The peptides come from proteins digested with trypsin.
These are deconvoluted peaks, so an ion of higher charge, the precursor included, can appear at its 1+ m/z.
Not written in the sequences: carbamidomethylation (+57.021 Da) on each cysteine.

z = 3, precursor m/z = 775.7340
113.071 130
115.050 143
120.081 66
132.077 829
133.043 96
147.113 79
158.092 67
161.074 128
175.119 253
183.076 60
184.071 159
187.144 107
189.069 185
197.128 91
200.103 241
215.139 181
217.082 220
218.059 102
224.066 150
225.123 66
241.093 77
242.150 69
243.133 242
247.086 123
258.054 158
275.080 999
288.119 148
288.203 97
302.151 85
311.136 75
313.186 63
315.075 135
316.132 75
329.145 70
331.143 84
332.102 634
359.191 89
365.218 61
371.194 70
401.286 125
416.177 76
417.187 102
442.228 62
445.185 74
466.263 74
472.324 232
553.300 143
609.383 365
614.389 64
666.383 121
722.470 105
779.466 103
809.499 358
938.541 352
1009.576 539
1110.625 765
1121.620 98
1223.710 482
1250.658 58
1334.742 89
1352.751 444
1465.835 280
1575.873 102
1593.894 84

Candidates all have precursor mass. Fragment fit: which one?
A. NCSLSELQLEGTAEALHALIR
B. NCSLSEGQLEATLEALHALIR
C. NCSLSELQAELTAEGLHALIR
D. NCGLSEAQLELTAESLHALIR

Best fit: D
Series b and y, matched ions: 7 for A, 7 for B, 7 for C and 17 for D.

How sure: 0.99
Assignments: 133.043: imm. C(cam); 158.092: y1-NH3; 175.119: y1; 187.144: internal LT-CO; 197.128: internal LT-H2O; 200.103: internal AQ; 215.139: internal LT; 217.082: internal SE; 218.059: internal CG; 225.123: internal LE-H2O; 242.150: internal QL; 243.133: internal LE; 247.086: a2; 258.054: b2-NH3; 275.080: b2; 288.119: internal SEA; 288.203: y2; 311.136: internal EAQ-H2O; 313.186: internal AQL; 315.075: b3-NH3; 329.145: internal EAQ; 331.143: internal CGL; 332.102: b3; 371.194: internal QLE; 401.286: y3; 416.177: internal SEAQ; 442.228: internal EAQL; 445.185: b4; 472.324: y4; 609.383: y5; 722.470: y6; 809.499: y7; 938.541: y8; 1009.576: y9; 1110.625: y10; 1223.710: y11; 1334.742: y12-H2O; 1352.751: y12; 1465.835: y13; 1575.873: y14-H2O; 1593.894: y14